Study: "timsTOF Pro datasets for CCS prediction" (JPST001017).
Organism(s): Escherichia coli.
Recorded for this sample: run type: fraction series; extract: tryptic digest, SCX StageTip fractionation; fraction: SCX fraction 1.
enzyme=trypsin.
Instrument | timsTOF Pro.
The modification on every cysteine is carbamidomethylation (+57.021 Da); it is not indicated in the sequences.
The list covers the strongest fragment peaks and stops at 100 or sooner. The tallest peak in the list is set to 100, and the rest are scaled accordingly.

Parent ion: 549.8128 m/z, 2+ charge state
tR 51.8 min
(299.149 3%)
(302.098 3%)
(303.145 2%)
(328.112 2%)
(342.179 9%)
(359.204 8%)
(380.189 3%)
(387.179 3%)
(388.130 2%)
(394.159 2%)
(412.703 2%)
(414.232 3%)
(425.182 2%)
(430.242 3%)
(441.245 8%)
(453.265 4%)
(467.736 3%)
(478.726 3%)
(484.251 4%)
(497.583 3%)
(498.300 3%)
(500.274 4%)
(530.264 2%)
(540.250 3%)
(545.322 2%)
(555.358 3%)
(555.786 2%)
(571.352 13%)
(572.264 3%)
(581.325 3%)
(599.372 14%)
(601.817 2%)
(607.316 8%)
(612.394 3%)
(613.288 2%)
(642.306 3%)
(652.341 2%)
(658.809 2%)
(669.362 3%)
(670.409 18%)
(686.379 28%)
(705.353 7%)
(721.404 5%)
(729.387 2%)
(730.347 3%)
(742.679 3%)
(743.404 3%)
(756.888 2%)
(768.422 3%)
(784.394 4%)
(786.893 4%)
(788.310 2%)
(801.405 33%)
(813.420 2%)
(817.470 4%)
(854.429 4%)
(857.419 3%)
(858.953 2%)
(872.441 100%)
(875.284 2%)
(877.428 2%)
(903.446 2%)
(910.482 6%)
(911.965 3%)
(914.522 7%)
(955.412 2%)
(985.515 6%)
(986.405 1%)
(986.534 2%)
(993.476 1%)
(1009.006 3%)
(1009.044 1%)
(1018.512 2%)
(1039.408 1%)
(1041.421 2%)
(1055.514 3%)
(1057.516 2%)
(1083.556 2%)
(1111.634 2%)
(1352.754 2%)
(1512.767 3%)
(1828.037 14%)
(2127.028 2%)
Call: LLADDIVPSR (prob. 0.99)
Modifications: none | Calculated monoisotopic mass: 1097.6081 Da | Error: +2.7 ppm | Matched intensity: 45% | Bond coverage: 5 of 9 | Protein: Osmotically-inducible protein Y (osmY, P0AFH8) | Residues: 146-155 | Protein's organism: Escherichia coli | Observed mass: 1097.611 Da
Marked peaks:
ion	m/z
internal ADD	302.098
y3-NH3	342.179
y3	359.204
y4-NH3	441.245
y5	571.352
y6	686.379
y7	801.405
y8-H2O	854.429
y8	872.441